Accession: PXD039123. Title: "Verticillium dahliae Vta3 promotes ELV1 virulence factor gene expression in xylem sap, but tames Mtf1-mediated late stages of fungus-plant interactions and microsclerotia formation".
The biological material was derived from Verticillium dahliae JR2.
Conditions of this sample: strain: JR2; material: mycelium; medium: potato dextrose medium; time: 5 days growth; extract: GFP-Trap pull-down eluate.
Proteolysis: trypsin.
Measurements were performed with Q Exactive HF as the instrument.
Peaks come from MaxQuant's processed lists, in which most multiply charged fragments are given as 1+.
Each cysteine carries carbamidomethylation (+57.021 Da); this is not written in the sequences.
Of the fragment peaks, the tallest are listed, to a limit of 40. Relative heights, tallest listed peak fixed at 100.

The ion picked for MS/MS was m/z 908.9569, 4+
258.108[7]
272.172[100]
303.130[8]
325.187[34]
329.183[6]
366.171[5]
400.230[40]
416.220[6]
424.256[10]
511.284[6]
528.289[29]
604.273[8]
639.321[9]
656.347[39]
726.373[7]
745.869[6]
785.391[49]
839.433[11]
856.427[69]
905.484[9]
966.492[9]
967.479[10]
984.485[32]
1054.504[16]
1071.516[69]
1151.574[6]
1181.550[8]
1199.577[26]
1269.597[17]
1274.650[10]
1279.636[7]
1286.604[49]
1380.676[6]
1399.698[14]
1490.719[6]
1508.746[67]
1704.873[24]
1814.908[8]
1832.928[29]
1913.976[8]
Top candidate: YASGPQPSLHIQTQPVQVSSQLSQSQAEQQQPR - 99%
Theoretical neutral mass: 3631.7979 Da
Precursor mass error: +0.2 ppm
Measured neutral mass: 3631.798 Da
Order not fixed by the main ion series: Y1-Q6, P7-I11, T13-Q14, P15-V16, V18-Q21, P32-R33
Fragment matches:
258.108[7] "internal EQ"
272.172[100] "y2+"
303.130[8] "internal SSQ"
325.187[34] "internal QPV"
329.183[6] "internal SQL"
366.171[5] "?"
400.230[40] "y3+"
416.220[6] "?"
424.256[10] "internal PVQV"
511.284[6] "internal PVQVS"
528.289[29] "y4+"
604.273[8] "b6+"
639.321[9] "y5-NH3+"
656.347[39] "y5+"
726.373[7] "?"
745.869[6] "b14-H2O++"
785.391[49] "y6+"
839.433[11] "?"
856.427[69] "y7+"
905.484[9] "?"
966.492[9] "?"
967.479[10] "?"
984.485[32] "y8+"
1054.504[16] "?"
1071.516[69] "y9+"
1151.574[6] "b11+"
1181.550[8] "?"
1199.577[26] "y10+"
1269.597[17] "?"
1274.650[10] "?"
1279.636[7] "b12+"
1286.604[49] "y11+"
1380.676[6] "?"
1399.698[14] "y12+"
1490.719[6] "?"
1508.746[67] "b14+"
1704.873[24] "b16+"
1814.908[8] "b17-H2O+"
1832.928[29] "b17+"
1913.976[8] "b18-H2O+"